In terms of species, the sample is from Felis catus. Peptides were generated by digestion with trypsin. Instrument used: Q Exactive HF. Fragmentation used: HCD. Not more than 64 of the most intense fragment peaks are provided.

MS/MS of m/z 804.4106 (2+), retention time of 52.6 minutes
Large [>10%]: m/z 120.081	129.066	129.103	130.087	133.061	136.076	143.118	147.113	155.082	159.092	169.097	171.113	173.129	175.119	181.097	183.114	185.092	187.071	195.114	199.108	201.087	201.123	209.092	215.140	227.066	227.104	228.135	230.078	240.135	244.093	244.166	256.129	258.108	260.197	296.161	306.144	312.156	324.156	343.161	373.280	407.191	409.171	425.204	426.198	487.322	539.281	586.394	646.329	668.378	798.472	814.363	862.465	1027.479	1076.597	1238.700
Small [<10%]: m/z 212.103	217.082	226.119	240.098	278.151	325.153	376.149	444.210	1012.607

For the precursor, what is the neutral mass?
From (m/z − 1.00728) × 2 we get 1606.807 Da.

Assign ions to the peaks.
y1-H2O at 129.103 | y1-NH3 at 130.087 | y1 at 147.113 | a2 at 181.097 | b2 at 209.092 | y2 at 260.197 | a3 at 278.151 | b3 at 306.144 | PPE internal at 324.156 | EVN internal at 343.161 | y3 at 373.280 | PPET internal at 425.204 | y4 at 487.322 | y5 at 586.394 | y7-CH4SO at 798.472 | y7 at 862.465 | y9-CH4SO at 1012.607 | y9 at 1076.597 | y11-CH4SO at 1238.700

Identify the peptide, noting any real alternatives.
{"[Gln->pyro-Glu]-QPPPETIM[Oxidation]EVNLLK": 0.99}

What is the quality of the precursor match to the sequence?
By calculation the m/z is 804.4211, which means an error of -13.1 ppm.

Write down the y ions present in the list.
y1, y2, y3, y4, y5, y7 and y9.